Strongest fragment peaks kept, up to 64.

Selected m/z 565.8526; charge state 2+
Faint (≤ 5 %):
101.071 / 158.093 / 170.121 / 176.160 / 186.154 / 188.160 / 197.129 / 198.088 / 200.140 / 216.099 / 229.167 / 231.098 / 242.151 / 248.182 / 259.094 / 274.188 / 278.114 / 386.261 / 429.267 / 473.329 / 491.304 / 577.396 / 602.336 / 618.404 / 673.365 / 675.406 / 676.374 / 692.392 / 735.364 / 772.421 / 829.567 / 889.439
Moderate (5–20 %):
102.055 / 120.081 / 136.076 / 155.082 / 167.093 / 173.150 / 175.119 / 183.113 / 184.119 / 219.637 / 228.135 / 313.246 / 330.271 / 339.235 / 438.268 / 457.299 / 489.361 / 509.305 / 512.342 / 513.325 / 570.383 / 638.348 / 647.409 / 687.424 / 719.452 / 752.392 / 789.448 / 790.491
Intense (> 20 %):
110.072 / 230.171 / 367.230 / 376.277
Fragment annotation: 376.277 (y1 +K[+229.1629]), 489.361 (y2 +L), 618.404 (y3 +E), 719.452 (y4 +T), 790.491 (y5 +A), 228.135 (b3 +GAV), 101.071 (a2), 200.140 (a3), 102.055 (Imm-E), 230.171 (whole tag)
Peptide call: GAVIATELK[+229.1629], probability 99%
Mods: a TMT 6/10/11-plex tag on K9; Elemental formula: C48[13C]4H92N11[15N]O15; Monoisotopic mass: 1129.6910 Da; Precursor error: -0.3 ppm; Share of listed intensity explained: 36%; Bond coverage: 6 of 8; Protein match: Eukaryotic translation initiation factor 3 subunit D (EIF3D, O15371); Position in protein: 418-426; Observed mass: 1129.691 Da

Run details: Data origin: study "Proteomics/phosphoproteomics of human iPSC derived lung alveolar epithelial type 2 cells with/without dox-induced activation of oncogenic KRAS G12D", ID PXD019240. The sample is from Homo sapiens. Conditions of this sample: strain: iPSC line with NKX2-1 GFP and SFTPC tdTomato reporters; material: iPSC-derived alveolar epithelial type 2 cells; genotype: doxycycline-inducible KRAS G12D in AAVS1; extract: whole proteome; tmt mix: doxycycline vs vehicle. Enzyme used for proteolysis: trypsin. MS/MS acquired on Q Exactive HF-X. Fragment m/z values are singly charged equivalents where a charge could be assigned, and as recorded otherwise.